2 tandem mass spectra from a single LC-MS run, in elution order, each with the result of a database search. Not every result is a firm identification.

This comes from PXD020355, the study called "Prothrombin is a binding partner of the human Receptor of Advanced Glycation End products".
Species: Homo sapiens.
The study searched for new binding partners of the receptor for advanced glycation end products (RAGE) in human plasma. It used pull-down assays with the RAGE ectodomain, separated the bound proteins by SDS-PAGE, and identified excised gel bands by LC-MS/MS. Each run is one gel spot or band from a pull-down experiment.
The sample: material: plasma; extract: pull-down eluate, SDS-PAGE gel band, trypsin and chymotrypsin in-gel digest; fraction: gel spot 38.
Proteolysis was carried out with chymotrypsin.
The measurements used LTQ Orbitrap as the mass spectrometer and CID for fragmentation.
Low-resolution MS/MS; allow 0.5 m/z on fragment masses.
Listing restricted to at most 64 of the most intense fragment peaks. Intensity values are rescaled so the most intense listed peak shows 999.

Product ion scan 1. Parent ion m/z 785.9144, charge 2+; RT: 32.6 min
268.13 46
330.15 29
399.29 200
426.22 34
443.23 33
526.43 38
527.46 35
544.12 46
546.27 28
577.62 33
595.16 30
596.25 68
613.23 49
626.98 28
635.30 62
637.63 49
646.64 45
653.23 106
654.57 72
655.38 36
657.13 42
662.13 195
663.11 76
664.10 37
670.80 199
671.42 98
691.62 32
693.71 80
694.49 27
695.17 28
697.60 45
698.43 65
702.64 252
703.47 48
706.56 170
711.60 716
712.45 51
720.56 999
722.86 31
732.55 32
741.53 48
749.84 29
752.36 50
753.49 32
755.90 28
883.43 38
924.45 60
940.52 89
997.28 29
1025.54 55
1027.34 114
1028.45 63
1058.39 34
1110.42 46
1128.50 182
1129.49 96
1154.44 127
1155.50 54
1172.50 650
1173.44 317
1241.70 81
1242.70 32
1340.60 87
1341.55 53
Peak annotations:
399.29	y4
546.27	y5
883.43	y8
940.52	y9
1027.34	y10
1128.50	y11
1241.70	y12
330.15	b4
443.23	b5
544.12	b6
924.45	b10
1025.54	b11
1172.50	b12
1340.60	b14
670.80	b14 2+
720.56	b15 2+
1110.42	y11-H2O
426.22	b5-NH3
613.23	b7-H2O
1154.44	b12-H2O
711.60	b15-H2O 2+
1028.45	y10 M+1
1129.49	y11 M+1
1173.44	b12 M+1
1242.70	y12 M+1
1341.55	b14 M+1
Leading candidate: NSGALTSGVHTFPAVL (confidence 99%)
Precursor mass error: -0.5 ppm
Backbone bonds with an ion: 10 of 15
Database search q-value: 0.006
Stretches of unproven order: N1-A4, V9-H10, P13-A14

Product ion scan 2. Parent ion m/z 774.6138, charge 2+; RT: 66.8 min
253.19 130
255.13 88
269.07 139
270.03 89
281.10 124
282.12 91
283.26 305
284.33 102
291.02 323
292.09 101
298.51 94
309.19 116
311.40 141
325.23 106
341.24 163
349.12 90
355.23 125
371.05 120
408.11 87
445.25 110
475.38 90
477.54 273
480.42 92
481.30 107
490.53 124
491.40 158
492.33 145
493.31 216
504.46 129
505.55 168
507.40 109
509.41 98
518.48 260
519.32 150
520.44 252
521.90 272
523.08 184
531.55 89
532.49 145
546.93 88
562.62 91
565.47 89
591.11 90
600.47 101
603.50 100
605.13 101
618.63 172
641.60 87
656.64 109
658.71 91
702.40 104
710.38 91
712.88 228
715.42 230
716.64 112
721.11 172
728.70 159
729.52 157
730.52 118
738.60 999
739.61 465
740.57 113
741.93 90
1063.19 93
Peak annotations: nothing assigned
Leading candidate: unassigned